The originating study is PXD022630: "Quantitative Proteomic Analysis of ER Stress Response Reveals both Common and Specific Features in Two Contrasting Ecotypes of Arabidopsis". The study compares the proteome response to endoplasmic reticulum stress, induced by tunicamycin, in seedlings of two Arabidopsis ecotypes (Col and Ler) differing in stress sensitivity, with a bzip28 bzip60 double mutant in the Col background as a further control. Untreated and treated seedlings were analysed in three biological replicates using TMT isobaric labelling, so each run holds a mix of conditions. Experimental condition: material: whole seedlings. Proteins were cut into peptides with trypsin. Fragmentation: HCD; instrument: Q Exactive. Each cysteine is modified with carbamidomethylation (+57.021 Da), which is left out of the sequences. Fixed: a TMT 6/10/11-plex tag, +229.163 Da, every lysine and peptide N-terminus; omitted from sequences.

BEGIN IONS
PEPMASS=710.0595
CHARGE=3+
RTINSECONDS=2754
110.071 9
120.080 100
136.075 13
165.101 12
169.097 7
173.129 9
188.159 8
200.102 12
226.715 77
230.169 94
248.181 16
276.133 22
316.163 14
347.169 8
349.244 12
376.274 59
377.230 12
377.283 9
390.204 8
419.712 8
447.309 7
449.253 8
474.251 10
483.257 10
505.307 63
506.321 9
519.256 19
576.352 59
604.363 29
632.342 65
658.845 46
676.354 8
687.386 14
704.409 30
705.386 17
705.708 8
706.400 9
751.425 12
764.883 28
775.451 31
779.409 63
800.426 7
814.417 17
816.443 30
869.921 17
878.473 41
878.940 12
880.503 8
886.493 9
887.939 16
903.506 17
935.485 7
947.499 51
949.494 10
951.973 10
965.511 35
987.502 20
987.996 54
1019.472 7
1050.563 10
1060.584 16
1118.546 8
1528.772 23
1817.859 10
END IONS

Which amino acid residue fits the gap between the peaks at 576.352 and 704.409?
Subtraction gives 128.057, which matches the residue mass of glutamine (Q) (128.059).

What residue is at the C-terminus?
K, lysine.

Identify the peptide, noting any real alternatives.
DSSLFVSIFQAQAEK, probability 99%

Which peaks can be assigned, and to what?
y1 at 376.274; y2 at 505.307; y3 at 576.352; y4 at 704.409; y5 at 775.451; y6 at 903.506; y7 at 1050.563; b3 at 519.256; b4 at 632.342; b5 at 779.409; b6 at 878.473; b7 at 965.511; y4-NH3 at 687.386; b7-H2O at 947.499; b8-H2O at 1060.584; a5 at 751.425; internal-QA at 200.102; internal-FQ at 276.133; internal-FQA at 347.169; imm F at 120.080; whole tag at 230.169; y1 13C at 377.283

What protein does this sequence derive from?
Fatty-acid-binding protein 3, chloroplastic (FAP3, Q9C8L2), residues 154 to 168 (shared; other genes: 1).

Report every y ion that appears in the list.
y1, y2, y3, y4, y5, y6 and y7.

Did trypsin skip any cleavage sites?
No site was missed.

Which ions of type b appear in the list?
b3, b4, b5, b6 and b7.